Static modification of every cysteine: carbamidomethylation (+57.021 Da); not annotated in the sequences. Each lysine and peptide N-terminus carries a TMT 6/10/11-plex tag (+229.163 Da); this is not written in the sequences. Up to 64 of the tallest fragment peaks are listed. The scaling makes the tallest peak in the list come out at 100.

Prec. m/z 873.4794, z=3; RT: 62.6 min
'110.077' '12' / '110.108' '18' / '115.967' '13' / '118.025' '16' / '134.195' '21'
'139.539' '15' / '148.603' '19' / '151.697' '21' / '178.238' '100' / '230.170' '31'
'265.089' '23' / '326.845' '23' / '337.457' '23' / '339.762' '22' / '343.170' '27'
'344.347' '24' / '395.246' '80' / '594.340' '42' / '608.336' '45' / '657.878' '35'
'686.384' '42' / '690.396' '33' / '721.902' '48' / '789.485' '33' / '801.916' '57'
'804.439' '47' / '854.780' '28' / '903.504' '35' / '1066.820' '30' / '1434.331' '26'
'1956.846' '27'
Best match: SKDPNSQVGACIVNAENK, probability 99%
Modified residues: only the fixed ones
Chemical formula: C102[13C]12H191N28[15N]3O36S
Calculated mass: 2617.4102 Da
Organism: Felis catus
Measured neutral mass: 2617.416 Da
Order taken from the database: S1-D3, P4-Q7, A15-K18
Annotated peaks: [(395.25, "b3++"), (801.92, "b11++"), (721.90, "b10++"), (804.44, "y5"), (608.34, "b7++"), (686.38, "b9++"), (903.50, "y6"), (657.88, "b8++"), (690.40, "y4"), (789.49, "b3"), (230.17, "whole tag")]

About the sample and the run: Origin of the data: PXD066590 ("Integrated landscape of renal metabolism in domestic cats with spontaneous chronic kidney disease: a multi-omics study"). Biological source: Felis catus. Sample details: material: kidney cortex. Proteolytic enzyme: trypsin. The data come from Orbitrap Fusion Lumos.